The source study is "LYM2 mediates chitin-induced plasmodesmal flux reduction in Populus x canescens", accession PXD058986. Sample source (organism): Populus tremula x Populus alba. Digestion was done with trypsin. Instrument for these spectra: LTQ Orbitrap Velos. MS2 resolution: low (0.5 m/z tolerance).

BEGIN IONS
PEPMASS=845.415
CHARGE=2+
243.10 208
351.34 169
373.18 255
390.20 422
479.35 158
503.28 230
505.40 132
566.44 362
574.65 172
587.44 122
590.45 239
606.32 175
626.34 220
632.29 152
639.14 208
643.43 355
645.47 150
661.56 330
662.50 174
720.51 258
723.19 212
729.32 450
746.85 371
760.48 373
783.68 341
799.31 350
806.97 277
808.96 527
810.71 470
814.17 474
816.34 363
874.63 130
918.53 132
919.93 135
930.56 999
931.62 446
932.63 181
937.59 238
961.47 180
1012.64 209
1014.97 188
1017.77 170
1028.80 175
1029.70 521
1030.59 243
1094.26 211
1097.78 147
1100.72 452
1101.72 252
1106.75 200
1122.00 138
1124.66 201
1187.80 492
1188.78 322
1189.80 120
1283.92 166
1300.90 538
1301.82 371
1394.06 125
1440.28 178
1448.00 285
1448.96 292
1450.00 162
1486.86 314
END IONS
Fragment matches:
351.34,y3 +FGK
479.35,y4 +Q
566.44,y5 +S
729.32,y6 +Y
816.34,y7 +S
930.56,y8 +N
1029.70,y9 +V
1100.72,y10 +A
1187.80,y11 +S
1300.90,y12 +L
1448.00,y13 +F
243.10,b2 +(+57.02)-NA
390.20,b3 +F
503.28,b4 +L
590.45,b5 +S
661.56,b6 +A
760.48,b7 +V
874.63,b8 +N
961.47,b9 +S
1124.66,b10 +Y
1486.86,b13 +SQF
1012.64,y9-NH3
373.18,b3-NH3
643.43,b6-H2O
1106.75,b10-H2O
662.50,b6+i
931.62,y8+i
1030.59,y9+i
1101.72,y10+i
1188.78,y11+i
1301.82,y12+i
1448.96,y13+i
Assignment: (+57.02)-NAFLSAVNSYSQFGK
Assignment confidence: 75%
Competing matches: something else, probability 25%